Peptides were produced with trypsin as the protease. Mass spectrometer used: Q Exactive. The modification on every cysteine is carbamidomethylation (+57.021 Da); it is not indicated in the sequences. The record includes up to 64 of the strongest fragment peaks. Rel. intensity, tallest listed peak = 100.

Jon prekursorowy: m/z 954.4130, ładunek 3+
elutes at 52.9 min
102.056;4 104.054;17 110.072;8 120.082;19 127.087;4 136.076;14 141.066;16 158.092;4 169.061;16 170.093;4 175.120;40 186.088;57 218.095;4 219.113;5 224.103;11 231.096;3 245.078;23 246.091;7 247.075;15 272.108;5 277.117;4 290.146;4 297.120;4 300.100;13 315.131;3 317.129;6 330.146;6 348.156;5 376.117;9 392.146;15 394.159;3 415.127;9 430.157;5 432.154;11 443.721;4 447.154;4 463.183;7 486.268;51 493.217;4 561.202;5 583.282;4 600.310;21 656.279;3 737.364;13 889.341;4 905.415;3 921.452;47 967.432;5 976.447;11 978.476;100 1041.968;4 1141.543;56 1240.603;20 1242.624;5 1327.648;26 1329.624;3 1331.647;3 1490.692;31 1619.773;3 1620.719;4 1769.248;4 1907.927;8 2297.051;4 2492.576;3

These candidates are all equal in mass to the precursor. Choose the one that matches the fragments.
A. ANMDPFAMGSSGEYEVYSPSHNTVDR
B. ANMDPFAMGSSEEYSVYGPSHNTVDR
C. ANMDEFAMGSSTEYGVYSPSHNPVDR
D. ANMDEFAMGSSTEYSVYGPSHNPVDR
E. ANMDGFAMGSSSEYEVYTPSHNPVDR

D, ANMDEFAMGSSTEYSVYGPSHNPVDR. Matched b and y ions: 5 for A, 6 for B, 15 for C, 18 for D and 9 for E.

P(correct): 99%
Ion assignments:
978.476,y9
186.088,b2
1141.543,y10
486.268,y4
921.452,y8
175.120,y1
1490.692,y13
1327.648,y12
245.078,DE internal
600.310,y5
1240.603,y11
120.082,immonium F
104.054,immonium M
169.061,b2-17
247.075,MD internal
392.146,DEF internal
136.076,immonium Y
300.100,b3-17
737.364,y6
976.447,y18^2
432.154,b4
376.117,MDE internal
415.127,b4-17
110.072,immonium H
463.183,DEFA internal
246.091,NM internal
330.146,EFA-18 internal
317.129,b3
348.156,EFA internal
219.113,FA internal
967.432,y18-18^2
561.202,b5
290.146,y2
277.117,EF internal
158.092,a2
1041.968,y19^2
218.095,NM-28 internal
102.056,immonium E
583.282,y5-17
231.096,TE internal
394.159,TEY internal
1619.773,y14